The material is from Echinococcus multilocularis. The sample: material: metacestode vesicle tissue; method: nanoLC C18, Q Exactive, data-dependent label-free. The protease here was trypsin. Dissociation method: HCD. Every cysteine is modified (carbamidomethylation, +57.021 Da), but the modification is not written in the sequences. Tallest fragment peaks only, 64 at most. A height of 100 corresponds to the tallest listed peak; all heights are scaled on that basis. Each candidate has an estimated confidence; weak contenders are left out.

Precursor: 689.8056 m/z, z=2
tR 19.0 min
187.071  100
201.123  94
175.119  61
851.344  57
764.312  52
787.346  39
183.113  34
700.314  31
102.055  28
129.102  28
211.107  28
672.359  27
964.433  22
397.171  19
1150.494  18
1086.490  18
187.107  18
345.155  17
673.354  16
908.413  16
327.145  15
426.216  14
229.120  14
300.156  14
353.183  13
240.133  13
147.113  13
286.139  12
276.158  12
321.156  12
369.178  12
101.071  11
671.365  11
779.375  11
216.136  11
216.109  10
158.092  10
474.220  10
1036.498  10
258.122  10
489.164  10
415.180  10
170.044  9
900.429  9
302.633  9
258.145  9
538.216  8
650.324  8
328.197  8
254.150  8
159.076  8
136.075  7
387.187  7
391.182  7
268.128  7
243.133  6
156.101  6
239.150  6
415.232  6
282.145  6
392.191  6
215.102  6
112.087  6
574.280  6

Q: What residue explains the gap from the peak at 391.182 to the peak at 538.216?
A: Observed 147.034, residue mass 147.035, matched to methionine (M) with oxidation.

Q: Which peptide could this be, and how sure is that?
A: EVGEISPEM(+15.99)DEK
Estimated confidence: confident
Runners-up: none

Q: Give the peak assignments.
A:
  102.055 a1
  129.102 y1-H2O
  147.113 y1
  201.123 a2
  211.107 b2-H2O
  229.120 b2
  258.145 a3
  268.128 b3-H2O
  276.158 y2
  282.145 GEI-H2O internal
  286.139 b3
  300.156 GEI internal
  387.187 a4
  391.182 y3
  397.171 b4-H2O
  415.180 b4
  474.220 y4-CH4SO
  489.164 PEM(+15.99)D internal
  538.216 y4
  700.314 y6-CH4SO
  764.312 y6
  787.346 y7-CH4SO
  851.344 y7
  900.429 y8-CH4SO
  964.433 y8
  1086.490 y10-CH4SO
  1150.494 y10

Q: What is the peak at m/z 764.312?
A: Ion y6 is the peak at m/z 764.312: the last 6 residues (PEMDEK), charge 1+.

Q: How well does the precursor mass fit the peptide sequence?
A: Expected m/z 689.8058; deviation -0.2 ppm.

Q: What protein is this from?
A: ATP synthase subunit alpha (EmuJ_000720500, A0A068Y4E4), residues 521 to 532.

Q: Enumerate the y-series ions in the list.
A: y1, y2, y3, y4, y6, y7, y8 and y10.